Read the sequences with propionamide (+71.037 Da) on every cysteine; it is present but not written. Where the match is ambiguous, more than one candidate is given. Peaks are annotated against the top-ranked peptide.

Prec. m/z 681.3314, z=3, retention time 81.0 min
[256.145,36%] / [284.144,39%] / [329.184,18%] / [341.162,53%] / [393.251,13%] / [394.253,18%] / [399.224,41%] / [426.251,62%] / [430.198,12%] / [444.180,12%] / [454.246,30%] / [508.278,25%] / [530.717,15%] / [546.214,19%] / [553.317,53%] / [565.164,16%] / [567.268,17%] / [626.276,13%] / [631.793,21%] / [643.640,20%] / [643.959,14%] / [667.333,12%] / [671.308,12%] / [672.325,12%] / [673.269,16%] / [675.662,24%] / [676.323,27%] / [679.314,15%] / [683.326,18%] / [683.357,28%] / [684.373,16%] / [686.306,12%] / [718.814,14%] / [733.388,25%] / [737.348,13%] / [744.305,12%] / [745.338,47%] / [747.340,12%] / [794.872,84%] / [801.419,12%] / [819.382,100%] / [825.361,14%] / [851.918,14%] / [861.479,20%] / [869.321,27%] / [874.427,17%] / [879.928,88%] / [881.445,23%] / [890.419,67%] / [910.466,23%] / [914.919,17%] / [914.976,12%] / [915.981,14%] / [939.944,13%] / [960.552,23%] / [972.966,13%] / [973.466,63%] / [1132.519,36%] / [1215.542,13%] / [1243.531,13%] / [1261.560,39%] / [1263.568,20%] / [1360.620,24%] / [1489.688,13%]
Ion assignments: a2 at 256.145, b2 at 284.144, b3 at 341.162, y3 at 393.251, internal GIVE at 399.224, a4 at 426.251, b4 at 454.246, y4 at 508.278, b5 at 553.317, b12-NH3++ at 672.325, precursor-NH3+++ at 675.662, y12++ at 745.338, y13++ at 794.872, y6 at 819.382, b14++ at 825.361, y15++ at 879.928, y7 at 890.419, b8 at 910.466, b16-NH3++ at 939.944, y16++ at 972.966, y9 at 1132.519, y10-H2O at 1243.531, y10 at 1261.560, y11 at 1360.620, y12 at 1489.688
Assignment: PWGIVEVENQAHCDFVK (0.99)
PTMs: only the fixed ones
Formula: C92H136N24O27S
Explained intensity: 58%
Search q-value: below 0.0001
Protein: Septin-5 (SEPTIN5, Q99719)
Protein positions: 266-282

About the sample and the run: The sample material stems from Homo sapiens. Experimental condition: material: cerebral cortex; clinical group: chronic traumatic encephalopathy; extract: sarkosyl-insoluble fraction. The proteins underwent trypsin digestion. For these measurements the instrument was timsTOF Pro.